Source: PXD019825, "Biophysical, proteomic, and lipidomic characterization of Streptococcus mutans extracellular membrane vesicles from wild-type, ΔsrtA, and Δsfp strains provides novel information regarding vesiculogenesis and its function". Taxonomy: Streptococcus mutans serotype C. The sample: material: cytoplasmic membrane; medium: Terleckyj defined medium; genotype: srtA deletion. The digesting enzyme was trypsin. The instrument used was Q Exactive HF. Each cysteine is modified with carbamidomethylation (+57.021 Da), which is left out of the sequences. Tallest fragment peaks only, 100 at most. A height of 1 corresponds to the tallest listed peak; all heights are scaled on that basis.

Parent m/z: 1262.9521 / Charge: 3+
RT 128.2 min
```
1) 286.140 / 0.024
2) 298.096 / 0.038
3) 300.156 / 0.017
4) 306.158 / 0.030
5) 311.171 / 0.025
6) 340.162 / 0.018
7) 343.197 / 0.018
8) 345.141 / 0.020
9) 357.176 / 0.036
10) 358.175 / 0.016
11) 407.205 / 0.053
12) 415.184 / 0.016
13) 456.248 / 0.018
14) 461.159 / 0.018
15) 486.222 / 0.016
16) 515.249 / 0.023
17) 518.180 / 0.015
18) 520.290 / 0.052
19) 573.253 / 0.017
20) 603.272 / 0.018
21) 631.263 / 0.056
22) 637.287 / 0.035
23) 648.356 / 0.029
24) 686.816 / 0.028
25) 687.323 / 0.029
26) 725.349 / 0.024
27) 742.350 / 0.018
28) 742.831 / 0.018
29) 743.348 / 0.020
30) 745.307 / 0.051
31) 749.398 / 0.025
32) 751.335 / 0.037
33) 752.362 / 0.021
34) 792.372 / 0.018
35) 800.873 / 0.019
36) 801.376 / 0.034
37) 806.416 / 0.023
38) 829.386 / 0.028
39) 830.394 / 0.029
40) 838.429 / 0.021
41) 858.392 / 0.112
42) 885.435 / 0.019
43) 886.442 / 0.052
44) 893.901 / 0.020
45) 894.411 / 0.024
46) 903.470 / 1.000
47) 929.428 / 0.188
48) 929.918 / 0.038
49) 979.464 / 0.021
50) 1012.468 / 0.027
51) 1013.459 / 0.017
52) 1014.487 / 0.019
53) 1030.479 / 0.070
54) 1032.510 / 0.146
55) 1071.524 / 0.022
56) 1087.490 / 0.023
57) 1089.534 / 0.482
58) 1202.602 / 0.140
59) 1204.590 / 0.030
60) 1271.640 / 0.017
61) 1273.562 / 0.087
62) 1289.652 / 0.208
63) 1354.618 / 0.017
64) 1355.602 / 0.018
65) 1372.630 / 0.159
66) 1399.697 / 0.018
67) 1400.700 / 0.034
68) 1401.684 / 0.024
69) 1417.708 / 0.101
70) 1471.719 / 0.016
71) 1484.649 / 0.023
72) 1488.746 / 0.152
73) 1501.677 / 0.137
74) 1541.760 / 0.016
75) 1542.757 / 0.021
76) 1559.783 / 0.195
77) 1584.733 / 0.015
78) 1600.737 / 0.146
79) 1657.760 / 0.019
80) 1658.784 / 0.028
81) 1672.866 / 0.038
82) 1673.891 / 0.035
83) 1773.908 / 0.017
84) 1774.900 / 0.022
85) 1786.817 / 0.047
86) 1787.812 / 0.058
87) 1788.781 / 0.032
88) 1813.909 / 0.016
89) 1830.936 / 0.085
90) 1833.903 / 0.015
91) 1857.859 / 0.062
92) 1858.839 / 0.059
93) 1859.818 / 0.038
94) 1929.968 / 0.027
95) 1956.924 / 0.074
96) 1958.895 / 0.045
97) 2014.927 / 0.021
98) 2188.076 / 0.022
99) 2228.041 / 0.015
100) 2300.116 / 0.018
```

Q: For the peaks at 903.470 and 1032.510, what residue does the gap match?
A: It works out to 129.040, which fits glutamate (E) (residue mass 129.043).

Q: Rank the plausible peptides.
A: {"HCYGINLATGDAVEVGEAVGTIAAQSIGEPGTQLTMR": "confident"}

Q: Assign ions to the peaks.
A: 306.158 -> y2 | 407.205 -> y3 | 520.290 -> y4 | 648.356 -> y5 | 749.398 -> y6 | 806.416 -> y7 | 903.470 -> y8 | 1032.510 -> y9 | 1089.534 -> y10 | 1289.652 -> y12 | 1417.708 -> y13 | 1488.746 -> y14 | 1559.783 -> y15 | 1672.866 -> y16 | 1773.908 -> y17 | 1830.936 -> y18 | 298.096 -> b2 | 461.159 -> b3 | 518.180 -> b4 | 631.263 -> b5 | 745.307 -> b6 | 858.392 -> b7 | 929.428 -> b8 | 1030.479 -> b9 | 1087.490 -> b10 | 1273.562 -> b12 | 637.287 -> b12^2 | 1372.630 -> b13 | 686.816 -> b13^2 | 1501.677 -> b14 | 751.335 -> b14^2 | 1600.737 -> b15 | 800.873 -> b15^2 | 1657.760 -> b16 | 829.386 -> b16^2 | 1786.817 -> b17 | 893.901 -> b17^2 | 1857.859 -> b18 | 1956.924 -> b19 | 2228.041 -> b22 | 886.442 -> y8-17 | 1071.524 -> y10-18 | 1271.640 -> y12-18 | 1399.697 -> y13-18 | 1471.719 -> y14-17 | 1541.760 -> y15-18 | 1542.757 -> y15-17 | 1813.909 -> y18-17 | 1012.468 -> b9-18 | 1013.459 -> b9-17 | 1354.618 -> b13-18 | 1355.602 -> b13-17 | 1484.649 -> b14-17 | 742.831 -> b14-17^2 | 603.272 -> a5 | 830.394 -> a7 | 286.140 -> int. DAV | 300.156 -> int. AVE | 343.197 -> int. TQL | 345.141 -> int. ATGD | 357.176 -> int. VGEA | 415.184 -> int. DAVE | 687.323 -> b13^2 M+1 | 801.376 -> b15^2 M+1 | 1774.900 -> y17 M+1 | 1787.812 -> b17 M+1

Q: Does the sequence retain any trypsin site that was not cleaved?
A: Count: 0.

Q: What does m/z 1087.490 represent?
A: Identity of m/z 1087.490: b10 - the first 10 residues (HCYGINLATG), charge 1+.

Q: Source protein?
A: DNA-directed RNA polymerase subunit beta' (rpoC, Q8DS47), residues 902 to 938.

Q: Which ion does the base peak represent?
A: What appears at m/z 903.470 is y8, namely the last 8 residues (PGTQLTMR), charge 1+.